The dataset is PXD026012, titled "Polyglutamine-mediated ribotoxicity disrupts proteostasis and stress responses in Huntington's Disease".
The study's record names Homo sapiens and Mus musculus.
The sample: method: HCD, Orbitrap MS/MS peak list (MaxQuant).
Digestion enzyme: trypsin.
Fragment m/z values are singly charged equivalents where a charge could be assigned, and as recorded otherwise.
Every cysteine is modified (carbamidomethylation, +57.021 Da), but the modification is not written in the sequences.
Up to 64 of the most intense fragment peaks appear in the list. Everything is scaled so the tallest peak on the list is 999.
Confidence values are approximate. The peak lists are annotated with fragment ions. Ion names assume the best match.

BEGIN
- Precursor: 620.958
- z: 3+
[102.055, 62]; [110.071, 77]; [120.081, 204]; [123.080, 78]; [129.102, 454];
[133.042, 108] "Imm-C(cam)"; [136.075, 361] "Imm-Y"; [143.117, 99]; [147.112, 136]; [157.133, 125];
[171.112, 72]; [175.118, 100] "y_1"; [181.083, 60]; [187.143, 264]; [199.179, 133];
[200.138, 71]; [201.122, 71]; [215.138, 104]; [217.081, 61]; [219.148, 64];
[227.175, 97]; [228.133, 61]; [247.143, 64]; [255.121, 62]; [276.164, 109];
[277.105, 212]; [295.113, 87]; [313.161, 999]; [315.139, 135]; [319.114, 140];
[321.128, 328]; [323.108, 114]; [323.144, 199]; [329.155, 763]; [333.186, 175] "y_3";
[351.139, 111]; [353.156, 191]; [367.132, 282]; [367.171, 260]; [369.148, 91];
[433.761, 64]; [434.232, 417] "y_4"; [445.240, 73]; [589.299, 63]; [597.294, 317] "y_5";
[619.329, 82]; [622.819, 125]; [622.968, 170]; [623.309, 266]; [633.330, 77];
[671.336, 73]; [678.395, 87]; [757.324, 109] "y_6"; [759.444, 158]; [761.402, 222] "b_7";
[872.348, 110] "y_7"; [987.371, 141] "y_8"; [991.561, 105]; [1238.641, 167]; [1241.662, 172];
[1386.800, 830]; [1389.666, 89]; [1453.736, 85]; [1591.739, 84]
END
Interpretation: KLLMM[+15.9949]AGIDDCYTSAR
Certainty: 50%
Other candidates: KLLM[+15.9949]MAGIDDCYTSAR, 45%
Precursor neutral mass: 1859.852 Da